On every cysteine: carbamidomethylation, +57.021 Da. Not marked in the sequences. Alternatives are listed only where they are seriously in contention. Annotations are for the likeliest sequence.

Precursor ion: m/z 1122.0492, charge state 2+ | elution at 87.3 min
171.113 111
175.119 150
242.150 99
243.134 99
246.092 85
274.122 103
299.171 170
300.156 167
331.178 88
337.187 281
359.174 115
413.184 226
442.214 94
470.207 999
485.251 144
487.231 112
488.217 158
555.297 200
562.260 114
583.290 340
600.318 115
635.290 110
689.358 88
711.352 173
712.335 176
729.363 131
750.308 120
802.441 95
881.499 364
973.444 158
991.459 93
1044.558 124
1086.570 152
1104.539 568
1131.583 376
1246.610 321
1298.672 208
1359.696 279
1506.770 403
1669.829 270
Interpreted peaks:
mz,ion
175.119,y1
485.251,y3
881.499,y7
1044.558,y8
1131.583,y9
1246.610,y10
1359.696,y11
1506.770,y12
1669.829,y13
Top candidate: LTNNMYFLDSYPLSVFYR, very high
Formula: C106H151N23O29S
Mass error: +3.1 ppm
Matched intensity: 30%
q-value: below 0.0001
Organism: Dreissena polymorpha
Neutral mass: 2242.084 Da

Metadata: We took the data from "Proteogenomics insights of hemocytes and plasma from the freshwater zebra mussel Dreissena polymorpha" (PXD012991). Organism: Dreissena polymorpha. For digestion, trypsin was used. The instrument was Q Exactive.